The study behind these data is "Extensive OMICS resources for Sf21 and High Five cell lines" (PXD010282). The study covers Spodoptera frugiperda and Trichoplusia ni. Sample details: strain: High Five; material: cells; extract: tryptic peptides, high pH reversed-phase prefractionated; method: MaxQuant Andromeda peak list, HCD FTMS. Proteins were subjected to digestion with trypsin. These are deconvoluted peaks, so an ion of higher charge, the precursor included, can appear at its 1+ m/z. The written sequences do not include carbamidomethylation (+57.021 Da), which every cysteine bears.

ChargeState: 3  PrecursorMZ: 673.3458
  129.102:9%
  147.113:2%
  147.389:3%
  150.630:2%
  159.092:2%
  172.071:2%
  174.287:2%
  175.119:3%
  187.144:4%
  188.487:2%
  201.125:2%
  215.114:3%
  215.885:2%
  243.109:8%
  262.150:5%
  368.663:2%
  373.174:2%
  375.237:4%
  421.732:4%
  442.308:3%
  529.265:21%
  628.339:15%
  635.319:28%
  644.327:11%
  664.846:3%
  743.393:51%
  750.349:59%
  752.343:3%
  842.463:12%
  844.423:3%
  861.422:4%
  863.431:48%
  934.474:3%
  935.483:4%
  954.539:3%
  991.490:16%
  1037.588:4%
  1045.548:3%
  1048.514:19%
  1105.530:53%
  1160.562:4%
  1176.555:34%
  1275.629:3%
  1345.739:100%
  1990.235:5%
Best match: TIKN[Deamidated]DAVVAGGGAIDMEISR
How sure: probable
Alternative assignments: none found
Modifications: deamidation on N4
Explained intensity: 65%
Cleavages seen: 13 of 19
Protein's organism: Trichoplusia ni
Neutral mass: 2017.016 Da
Assigned peaks:
m/z 172.071: internal GGG
m/z 175.119: y1
m/z 187.144: a2
m/z 201.125: internal IS
m/z 243.109: internal AGGG
m/z 262.150: y2
m/z 375.237: y3
m/z 421.732: b8^2
m/z 635.319: y5
m/z 644.327: b6
m/z 743.393: b7
m/z 750.349: y6
m/z 842.463: b8
m/z 863.431: y7
m/z 934.474: y8
m/z 935.483: y8+i
m/z 991.490: y9
m/z 1048.514: y10
m/z 1105.530: y11
m/z 1176.555: y12
m/z 1275.629: y13